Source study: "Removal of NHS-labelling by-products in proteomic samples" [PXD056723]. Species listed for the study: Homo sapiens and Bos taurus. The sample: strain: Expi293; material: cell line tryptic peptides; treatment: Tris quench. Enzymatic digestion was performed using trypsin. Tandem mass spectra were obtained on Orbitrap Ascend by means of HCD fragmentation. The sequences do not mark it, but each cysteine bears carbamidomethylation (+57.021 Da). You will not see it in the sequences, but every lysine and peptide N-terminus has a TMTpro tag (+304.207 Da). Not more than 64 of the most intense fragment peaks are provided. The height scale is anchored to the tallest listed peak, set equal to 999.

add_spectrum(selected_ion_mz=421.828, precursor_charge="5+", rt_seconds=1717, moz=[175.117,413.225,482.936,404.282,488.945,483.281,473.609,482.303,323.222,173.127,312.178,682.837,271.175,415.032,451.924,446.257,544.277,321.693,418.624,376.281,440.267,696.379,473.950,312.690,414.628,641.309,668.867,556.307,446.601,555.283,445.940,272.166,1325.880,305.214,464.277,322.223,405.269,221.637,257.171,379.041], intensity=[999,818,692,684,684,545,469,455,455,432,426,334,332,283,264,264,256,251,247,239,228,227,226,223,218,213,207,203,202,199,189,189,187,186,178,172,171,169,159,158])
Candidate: VHTVVDRPQQPMTHR - 99%
Theoretical neutral mass: 2104.1285 Da
Share of listed intensity explained: 45%
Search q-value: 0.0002
Observed mass: 2104.104 Da
Residues the ladder does not order: V5-Q9
Marked peaks: {"175.117": "y1", "271.175": "b2 2+", "305.214": "intact tag", "312.178": "y2", "312.690": "b3-H2O 2+", "321.693": "b3 2+", "376.281": "a1", "404.282": "b1", "413.225": "y3", "446.257": "b9 3+", "488.945": "b10 3+", "544.277": "y4", "641.309": "y5", "682.837": "y11 2+"}